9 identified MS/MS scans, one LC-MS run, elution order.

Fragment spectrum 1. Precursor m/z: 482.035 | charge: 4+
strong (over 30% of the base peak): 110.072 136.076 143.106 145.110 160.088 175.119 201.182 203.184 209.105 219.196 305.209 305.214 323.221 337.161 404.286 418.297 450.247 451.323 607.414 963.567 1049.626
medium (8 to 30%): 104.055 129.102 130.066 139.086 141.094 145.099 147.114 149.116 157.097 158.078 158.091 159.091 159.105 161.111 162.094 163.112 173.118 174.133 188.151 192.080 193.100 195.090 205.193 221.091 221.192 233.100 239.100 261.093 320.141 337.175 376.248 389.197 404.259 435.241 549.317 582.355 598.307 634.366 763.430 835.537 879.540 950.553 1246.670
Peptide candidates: {"(+304.21)-VSGSQIVDIDK(+304.21)R": "90%"}
Calculated mass: 1924.1203 Da | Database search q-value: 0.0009 | Observed mass: 1924.111 Da
Explained peaks: 175.119 y1, 607.414 y2, 835.537 y4, 950.553 y5, 1049.626 y6, 404.286 b1, 763.430 b5, 158.091 y1-NH3, 305.214 intact tag

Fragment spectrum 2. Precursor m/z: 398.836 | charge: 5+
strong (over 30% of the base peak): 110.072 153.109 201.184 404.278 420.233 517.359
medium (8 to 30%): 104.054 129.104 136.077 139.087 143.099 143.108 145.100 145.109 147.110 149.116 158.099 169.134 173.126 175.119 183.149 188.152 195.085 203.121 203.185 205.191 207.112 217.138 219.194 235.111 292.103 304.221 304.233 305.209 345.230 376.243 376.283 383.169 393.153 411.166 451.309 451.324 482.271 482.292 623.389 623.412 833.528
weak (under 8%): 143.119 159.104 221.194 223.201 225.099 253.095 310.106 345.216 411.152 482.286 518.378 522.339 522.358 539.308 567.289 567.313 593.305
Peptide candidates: {"(+304.21)-VIMVTGDHPITAK(+304.21)": "98%"}
Calculated mass: 1989.1542 Da | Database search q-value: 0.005 | Observed mass: 1989.144 Da
Explained peaks: 451.324 y1, 522.358 y2, 623.412 y3, 833.528 y5, 404.278 b1, 517.359 b2, 376.283 a1, 104.054 immonium M, 110.072 immonium H

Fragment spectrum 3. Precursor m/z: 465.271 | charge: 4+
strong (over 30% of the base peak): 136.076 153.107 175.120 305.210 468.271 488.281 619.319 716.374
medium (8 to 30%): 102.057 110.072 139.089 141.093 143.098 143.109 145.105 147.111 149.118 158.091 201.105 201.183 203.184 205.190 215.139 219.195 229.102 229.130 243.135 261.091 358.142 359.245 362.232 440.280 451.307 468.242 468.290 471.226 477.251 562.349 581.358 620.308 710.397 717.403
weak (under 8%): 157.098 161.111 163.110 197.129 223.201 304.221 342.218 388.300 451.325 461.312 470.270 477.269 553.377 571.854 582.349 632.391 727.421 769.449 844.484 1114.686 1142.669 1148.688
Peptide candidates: {"(+304.21)-YLEK(+304.21)PMEIAR": "99%"}
Calculated mass: 1857.0644 Da | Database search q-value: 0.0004 | Observed mass: 1857.055 Da
Explained peaks: 175.120 y1, 359.245 y3, 488.281 y4, 619.319 y5, 716.374 y6, 1148.688 y7, 468.271 b1, 581.358 b2, 710.397 b3, 571.854 b4^2, 158.091 y1-NH3, 229.130 y2-NH3, 342.218 y3-NH3, 470.270 y4-H2O, 440.280 a1, 215.139 int LE-CO, 243.135 int LE, 261.091 int ME, 358.142 int PME, 471.226 int PMEI, 562.349 int EK(+304.21), 136.076 immonium Y, 305.210 intact tag

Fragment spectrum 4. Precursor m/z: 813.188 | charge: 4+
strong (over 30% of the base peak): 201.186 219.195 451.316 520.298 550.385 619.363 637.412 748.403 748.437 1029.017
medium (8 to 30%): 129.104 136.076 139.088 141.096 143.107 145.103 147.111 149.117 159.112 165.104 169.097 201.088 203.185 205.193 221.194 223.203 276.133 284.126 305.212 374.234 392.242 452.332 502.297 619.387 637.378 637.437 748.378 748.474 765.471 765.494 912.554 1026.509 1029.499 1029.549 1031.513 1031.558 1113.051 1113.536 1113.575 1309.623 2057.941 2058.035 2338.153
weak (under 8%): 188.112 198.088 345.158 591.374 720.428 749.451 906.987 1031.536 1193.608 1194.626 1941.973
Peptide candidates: {"(+304.21)-SQVEPADYK(+304.21)ADEDPALFQSVK(+304.21)": "99%"}
Calculated mass: 3248.7333 Da | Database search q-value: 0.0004 | Observed mass: 3248.723 Da
Explained peaks: 451.316 y1, 550.385 y2, 637.412 y3, 765.471 y4, 912.554 y5, 392.242 b1, 520.298 b2, 619.363 b3, 748.403 b4, 1031.536 b7, 906.987 b11^2, 1941.973 b12, 1029.017 b13^2, 1113.051 b15^2, 2338.153 b16, 748.437 y4-NH3, 374.234 y4-H2O^2, 1194.626 y16-NH3^2, 502.297 b2-H2O, 591.374 a3, 169.097 int PA, 276.133 int FQ, 136.076 immonium Y, 305.212 intact tag

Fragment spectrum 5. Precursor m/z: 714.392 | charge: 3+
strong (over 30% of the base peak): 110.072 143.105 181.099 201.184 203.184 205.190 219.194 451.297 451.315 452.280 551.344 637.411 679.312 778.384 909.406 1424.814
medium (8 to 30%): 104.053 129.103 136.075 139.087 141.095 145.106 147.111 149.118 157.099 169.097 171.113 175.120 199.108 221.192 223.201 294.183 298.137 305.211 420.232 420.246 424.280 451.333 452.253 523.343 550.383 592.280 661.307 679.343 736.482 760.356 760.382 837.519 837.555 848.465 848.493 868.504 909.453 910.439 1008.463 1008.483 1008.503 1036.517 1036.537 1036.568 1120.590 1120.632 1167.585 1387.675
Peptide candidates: {"(+304.21)-FVPAEMGMHTVSVK(+304.21)": "99%"}
Calculated mass: 2140.1634 Da | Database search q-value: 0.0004 | Observed mass: 2140.154 Da
Explained peaks: 451.315 y1, 550.383 y2, 637.411 y3, 736.482 y4, 837.519 y5, 452.280 b1, 551.344 b2, 848.493 b5, 1036.537 b7, 1167.585 b8, 1387.675 b10-H2O, 424.280 a1, 523.343 a2, 298.137 int PAE, 104.053 immonium M, 110.072 immonium H, 305.211 intact tag

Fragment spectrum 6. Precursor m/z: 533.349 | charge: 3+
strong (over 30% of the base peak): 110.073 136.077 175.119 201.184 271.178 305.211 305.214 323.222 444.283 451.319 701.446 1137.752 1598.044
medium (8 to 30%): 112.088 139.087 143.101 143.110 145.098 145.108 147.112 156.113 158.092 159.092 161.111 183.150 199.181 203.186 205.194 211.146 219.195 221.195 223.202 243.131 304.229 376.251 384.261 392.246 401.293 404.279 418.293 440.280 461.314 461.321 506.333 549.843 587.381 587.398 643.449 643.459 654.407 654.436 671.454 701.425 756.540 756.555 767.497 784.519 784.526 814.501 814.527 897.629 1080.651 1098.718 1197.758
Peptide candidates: {"(+304.21)-RPLLLNSVLLR": "99%"}
Calculated mass: 1597.0346 Da | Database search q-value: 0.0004 | Observed mass: 1597.025 Da
Explained peaks: 175.119 y1, 401.293 y3, 587.381 y5, 701.425 y6, 814.527 y7, 1137.752 y10, 461.314 b1, 671.454 b3, 784.526 b4, 897.629 b5, 506.333 b6^2, 549.843 b7^2, 1197.758 b8, 158.092 y1-NH3, 271.178 y2-NH3, 384.261 y3-NH3, 654.436 b3-NH3, 767.497 b4-NH3, 643.459 a3, 756.540 a4, 1598.044 prec, 112.088 immonium R-NH3, 305.214 intact tag

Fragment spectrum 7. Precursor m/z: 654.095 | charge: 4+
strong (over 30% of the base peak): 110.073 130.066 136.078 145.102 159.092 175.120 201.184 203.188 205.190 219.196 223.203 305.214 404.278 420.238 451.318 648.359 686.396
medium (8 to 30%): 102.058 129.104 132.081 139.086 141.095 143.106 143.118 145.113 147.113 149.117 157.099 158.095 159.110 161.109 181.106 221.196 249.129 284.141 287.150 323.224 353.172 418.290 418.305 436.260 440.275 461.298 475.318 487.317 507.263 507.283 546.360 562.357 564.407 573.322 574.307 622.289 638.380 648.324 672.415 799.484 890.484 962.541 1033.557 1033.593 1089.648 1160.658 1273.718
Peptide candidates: {"(+304.21)-MHLLYAVQGQMDEDVQK(+304.21)": "90%"}
Calculated mass: 2612.3552 Da | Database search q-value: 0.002 | Observed mass: 2612.351 Da
Explained peaks: 451.318 y1, 436.260 b1, 573.322 b2, 686.396 b3, 799.484 b4, 962.541 b5, 1033.593 b6, 562.357 y2-NH3, 110.073 immonium H, 136.078 immonium Y, 305.214 intact tag

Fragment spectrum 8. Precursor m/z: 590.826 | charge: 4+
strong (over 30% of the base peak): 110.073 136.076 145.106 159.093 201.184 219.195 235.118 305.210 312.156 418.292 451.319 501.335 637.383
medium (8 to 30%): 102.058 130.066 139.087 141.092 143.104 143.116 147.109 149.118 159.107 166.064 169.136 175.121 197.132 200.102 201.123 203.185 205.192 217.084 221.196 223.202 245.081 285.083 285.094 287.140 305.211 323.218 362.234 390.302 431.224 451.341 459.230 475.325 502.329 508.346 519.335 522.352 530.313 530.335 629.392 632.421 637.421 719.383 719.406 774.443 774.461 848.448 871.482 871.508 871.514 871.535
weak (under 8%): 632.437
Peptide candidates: {"(+304.21)-LWDEESAQLLPHWK(+304.21)": "90%"}
Calculated mass: 2359.2786 Da | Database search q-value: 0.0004 | Observed mass: 2359.275 Da
Explained peaks: 451.319 y1, 774.461 y3, 871.508 y4, 418.292 b1, 719.406 b3, 848.448 b4, 390.302 a1, 110.073 immonium H, 159.093 immonium W, 305.211 intact tag

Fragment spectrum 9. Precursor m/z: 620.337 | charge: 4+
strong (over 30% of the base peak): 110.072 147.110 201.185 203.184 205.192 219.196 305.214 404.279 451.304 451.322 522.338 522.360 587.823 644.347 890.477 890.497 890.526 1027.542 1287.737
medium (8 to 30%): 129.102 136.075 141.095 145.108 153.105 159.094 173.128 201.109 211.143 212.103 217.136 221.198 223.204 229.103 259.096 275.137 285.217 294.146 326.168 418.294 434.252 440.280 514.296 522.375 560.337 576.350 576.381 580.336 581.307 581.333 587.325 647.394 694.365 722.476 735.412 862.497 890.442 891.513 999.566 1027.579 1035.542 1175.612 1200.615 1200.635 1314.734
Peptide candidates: {"(+304.21)-EQRPVQMMFQEATFK(+304.21)": "90%"}
Calculated mass: 2477.3020 Da | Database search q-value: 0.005 | Observed mass: 2477.319 Da
Explained peaks: 451.322 y1, 1027.579 y6, 514.296 y6^2, 587.823 y7^2, 434.252 b1, 587.325 b7^2, 890.442 b12^2, 644.347 y8-H2O^2, 305.214 intact tag

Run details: The sample comes from Felis catus. Sample conditions: time: 7 days post-infection. The digest was prepared with trypsin. Acquired on TripleTOF 5600.